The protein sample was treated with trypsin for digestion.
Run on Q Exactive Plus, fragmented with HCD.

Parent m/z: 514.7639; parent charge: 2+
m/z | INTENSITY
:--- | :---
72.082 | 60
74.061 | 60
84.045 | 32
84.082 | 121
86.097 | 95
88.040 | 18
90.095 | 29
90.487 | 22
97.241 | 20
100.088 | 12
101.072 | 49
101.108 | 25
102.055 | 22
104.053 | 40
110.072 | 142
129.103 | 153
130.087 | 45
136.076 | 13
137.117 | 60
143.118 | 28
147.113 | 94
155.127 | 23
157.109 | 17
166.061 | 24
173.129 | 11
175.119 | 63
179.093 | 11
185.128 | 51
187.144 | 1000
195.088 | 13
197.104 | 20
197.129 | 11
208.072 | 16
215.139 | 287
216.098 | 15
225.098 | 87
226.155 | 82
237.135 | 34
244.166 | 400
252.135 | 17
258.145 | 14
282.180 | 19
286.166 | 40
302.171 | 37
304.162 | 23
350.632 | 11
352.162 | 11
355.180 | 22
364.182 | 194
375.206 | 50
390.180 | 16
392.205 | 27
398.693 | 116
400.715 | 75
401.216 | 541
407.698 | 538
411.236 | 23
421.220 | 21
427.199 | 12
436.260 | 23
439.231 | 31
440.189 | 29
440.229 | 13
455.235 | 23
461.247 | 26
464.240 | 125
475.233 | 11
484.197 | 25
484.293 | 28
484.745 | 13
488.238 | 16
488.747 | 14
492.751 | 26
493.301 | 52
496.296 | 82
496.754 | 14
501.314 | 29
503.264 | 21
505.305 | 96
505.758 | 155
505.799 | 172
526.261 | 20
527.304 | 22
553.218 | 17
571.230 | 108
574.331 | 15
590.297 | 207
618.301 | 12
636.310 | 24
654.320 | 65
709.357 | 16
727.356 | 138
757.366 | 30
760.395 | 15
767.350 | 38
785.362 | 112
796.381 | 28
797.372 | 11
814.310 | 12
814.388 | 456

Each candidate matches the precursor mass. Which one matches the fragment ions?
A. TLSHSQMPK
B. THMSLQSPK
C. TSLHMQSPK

TLSHSQMPK (A). A count of matched b and y ions gives 17 for A, 4 for B and 9 for C.

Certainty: 99%
Ion assignments:
- y1 +K, 147.113
- y2 +P, 244.166
- y3 +M, 375.206
- y4 +Q, 503.264
- y4 2+, 252.135
- y5 +S, 590.297
- y6 +H, 727.356
- y6 2+, 364.182
- y7 +S, 814.388
- y7 2+, 407.698
- y8 2+ +L, 464.240
- b2 +TL, 215.139
- b3 +S, 302.171
- b4 +H, 439.231
- b5 +S, 526.261
- b6 +Q, 654.320
- b7 +M, 785.362
- y1-H2O, 129.103
- y1-NH3, 130.087
- y2-H2O, 226.155
- y6-H2O 2+, 355.180
- y7-H2O, 796.381
- y7-H2O 2+, 398.693
- y8-H2O 2+, 455.235
- b2-H2O, 197.129
- b4-H2O, 421.220
- b6-H2O, 636.310
- b7-H2O, 767.350
- a1, 74.061
- a2, 187.144
- a4, 411.236
- a7, 757.366
- parent-H2O 2+, 505.758
- internal-SH-CO, 197.104
- internal-SQ, 216.098
- internal-SH, 225.098
- internal-SHSQ, 440.189
- internal-HSQM, 484.197
- immonium Q-NH3, 84.045
- immonium K-NH3, 84.082
- immonium L/I, 86.097
- immonium Q, 101.072
- immonium K, 101.108
- immonium M, 104.053
- immonium H, 110.072